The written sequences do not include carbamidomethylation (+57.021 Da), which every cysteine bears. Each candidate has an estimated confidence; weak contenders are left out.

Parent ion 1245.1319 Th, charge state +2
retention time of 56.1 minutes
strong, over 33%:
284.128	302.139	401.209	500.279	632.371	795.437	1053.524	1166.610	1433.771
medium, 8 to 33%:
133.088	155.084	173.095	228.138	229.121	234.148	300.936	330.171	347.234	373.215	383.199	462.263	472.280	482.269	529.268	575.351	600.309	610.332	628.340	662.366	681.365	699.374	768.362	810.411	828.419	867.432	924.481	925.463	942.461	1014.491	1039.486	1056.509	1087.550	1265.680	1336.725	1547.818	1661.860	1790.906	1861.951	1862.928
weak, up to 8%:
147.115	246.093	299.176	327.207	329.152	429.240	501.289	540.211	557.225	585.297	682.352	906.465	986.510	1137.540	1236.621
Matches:
- ATEVVQAENNPAVLEEYGLDLSK (confidence 0.90)
Mods: none
Chemical formula: C108H173N27O40
Calculated mass: 2488.2333 Da
Precursor mass error: +6.4 ppm
Explained intensity: 86%
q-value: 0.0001
Protein match: UDP-N-acetylglucosamine--N-acetylmuramyl-(pentapeptide) pyrophosphoryl-undecaprenol N-acetylglucosamine transferase (murG, A0A1D2JR26)
Location: 165-187
Protein's organism: Brochothrix thermosphacta
Order taken from the database: A1-T2
Interpreted peaks:
147.115,y1
155.084,b2-18
173.095,b2
228.138,internal VQ
229.121,internal EV
234.148,y2
284.128,b3-18
299.176,internal VQA
302.139,b3
327.207,internal VVQ
329.152,internal QAE
330.171,internal TEV
347.234,y3
373.215,a4
383.199,b4-18
401.209,b4
429.240,internal TEVV
462.263,y4
482.269,b5-18
500.279,b5
575.351,y5
610.332,b6-18
628.340,b6
632.371,y6
681.365,b7-18
682.352,b7-17
699.374,b7
795.437,y7
810.411,b8-18
828.419,b8
906.465,y8-18
924.481,y8
942.461,b9
986.510,y18-18^2+
1039.486,b10-17
1053.524,y9
1056.509,b10
1166.610,y10
1236.621,p-17^2+
1265.680,y11
1336.725,y12
1433.771,y13
1547.818,y14
1661.860,y15
1790.906,y16
1861.951,y17

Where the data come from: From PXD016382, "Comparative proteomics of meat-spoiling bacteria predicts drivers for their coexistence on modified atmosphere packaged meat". The protein sample was treated with trypsin for digestion. Instrument: Q Exactive HF-X, HCD.